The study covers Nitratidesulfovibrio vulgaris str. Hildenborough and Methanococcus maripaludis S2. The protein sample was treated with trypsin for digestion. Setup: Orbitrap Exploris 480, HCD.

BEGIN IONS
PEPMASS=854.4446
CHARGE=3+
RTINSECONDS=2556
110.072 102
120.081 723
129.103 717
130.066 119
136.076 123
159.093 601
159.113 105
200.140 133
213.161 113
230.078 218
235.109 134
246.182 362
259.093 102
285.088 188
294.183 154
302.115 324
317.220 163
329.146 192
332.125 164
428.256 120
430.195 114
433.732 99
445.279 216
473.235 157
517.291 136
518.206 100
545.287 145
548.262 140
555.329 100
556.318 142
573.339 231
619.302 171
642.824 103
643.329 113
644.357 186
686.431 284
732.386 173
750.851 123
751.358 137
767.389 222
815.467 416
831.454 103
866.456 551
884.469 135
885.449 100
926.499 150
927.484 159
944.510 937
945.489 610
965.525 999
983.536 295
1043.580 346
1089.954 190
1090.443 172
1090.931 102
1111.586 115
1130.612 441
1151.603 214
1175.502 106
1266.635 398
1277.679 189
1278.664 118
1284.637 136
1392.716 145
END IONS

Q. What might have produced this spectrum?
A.
- EPLPPHNVVWDFSVEELQQAKV, confident

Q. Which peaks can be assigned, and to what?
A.
965.525,b9-H2O
944.510,y8
120.081,imm. F
159.093,imm. W
866.456,b8-H2O
1130.612,y10
815.467,y7
1266.635,b11-H2O
246.182,y2
1043.580,y9
302.115,int WD
983.536,b9
573.339,y5
767.389,b7-H2O
445.279,y4
1151.603,b10-H2O
1277.679,y11
644.357,int PPHNVV
317.220,y3
927.484,y8-NH3
926.499,y8-H2O
545.287,int PPHNV
1392.716,y12
556.318,y5-NH3
751.358,b13-NH3 2+
1284.637,b11
884.469,b8
235.109,int FS
200.140,int AK
428.256,y4-NH3
643.329,b11 2+ isotope
159.113,y3 2+
642.824,b11 2+
259.093,int EE
110.072,imm. H
433.732,b8-H2O 2+

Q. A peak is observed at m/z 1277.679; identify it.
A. m/z 1277.679 is y11: the last 11 residues (FSVEELQQAKV), charge 1+.

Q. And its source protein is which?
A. Aldehyde:ferredoxin oxidoreductase, tungsten-containing (aor, Q72CV4, Nitratidesulfovibrio vulgaris), residues 555 to 576.

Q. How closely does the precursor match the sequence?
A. The calculated m/z comes out at 854.4393, for an error of +6.2 ppm.